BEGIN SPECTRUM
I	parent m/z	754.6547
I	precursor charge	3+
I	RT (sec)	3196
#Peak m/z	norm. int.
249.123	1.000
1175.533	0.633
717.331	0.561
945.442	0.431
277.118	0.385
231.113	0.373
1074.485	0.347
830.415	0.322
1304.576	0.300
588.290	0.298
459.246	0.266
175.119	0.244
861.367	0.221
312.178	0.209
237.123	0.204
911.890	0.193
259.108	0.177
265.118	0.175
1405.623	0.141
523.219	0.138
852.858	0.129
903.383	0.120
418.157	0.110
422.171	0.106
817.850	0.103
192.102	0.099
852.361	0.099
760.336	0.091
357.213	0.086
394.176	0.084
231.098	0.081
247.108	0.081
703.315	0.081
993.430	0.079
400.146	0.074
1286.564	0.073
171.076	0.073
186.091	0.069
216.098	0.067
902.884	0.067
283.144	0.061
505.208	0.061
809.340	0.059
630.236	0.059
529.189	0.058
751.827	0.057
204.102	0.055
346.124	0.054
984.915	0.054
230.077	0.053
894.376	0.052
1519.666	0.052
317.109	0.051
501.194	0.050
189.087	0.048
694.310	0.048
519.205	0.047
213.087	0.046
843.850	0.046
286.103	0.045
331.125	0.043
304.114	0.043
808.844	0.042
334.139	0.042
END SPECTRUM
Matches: {"EFYTSDNTETEDIEEFHR": "99%"}
Precursor mass error: +1.2 ppm
Explained intensity: 86%
Taxon: Caenorhabditis elegans
Residues the ladder does not order: E1-F2
Identified fragments: TS-H2O internal (171.08), y1 (175.12), TS internal (189.09), TE-H2O internal (213.09), NT internal (216.10), DN internal (230.08), TE internal (231.10), YT-CO internal (237.12), YT-H2O internal (247.11), a2 (249.12), b2-H2O (259.11), YT internal (265.12), b2 (277.12), TSD-H2O internal (286.10), TSD internal (304.11), y2 (312.18), SDN internal (317.11), DNT internal (331.13), TED internal (346.12), TSDN internal (418.16), b3-H2O (422.17), y3 (459.25), b4-H2O (523.22), y4 (588.29), y11-H2O++ (694.31), y11++ (703.32), y5 (717.33), y12-NH3++ (751.83), y12++ (760.34), y13-H2O++ (808.84), y13-NH3++ (809.34), y13++ (817.85), y6 (830.42), y14-H2O++ (852.36), y14-NH3++ (852.86), y14++ (861.37), y15-H2O++ (902.88), y15-NH3++ (903.38), y15++ (911.89), y7 (945.44), y16-NH3++ (984.92), y16++ (993.43), y8 (1074.49), y9 (1175.53), y10-H2O (1286.56), y10 (1304.58), y11 (1405.62), y12 (1519.67)

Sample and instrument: The analysed material came from Caenorhabditis elegans. Sample conditions: material: whole worms; genotype: wild type; time: day 5 of adulthood; extract: diGly (K-ε-GG) peptide enrichment; treatment: vector RNAi (control). Cleaved with trypsin. Acquisition details: instrument Q Exactive HF, fragmentation HCD.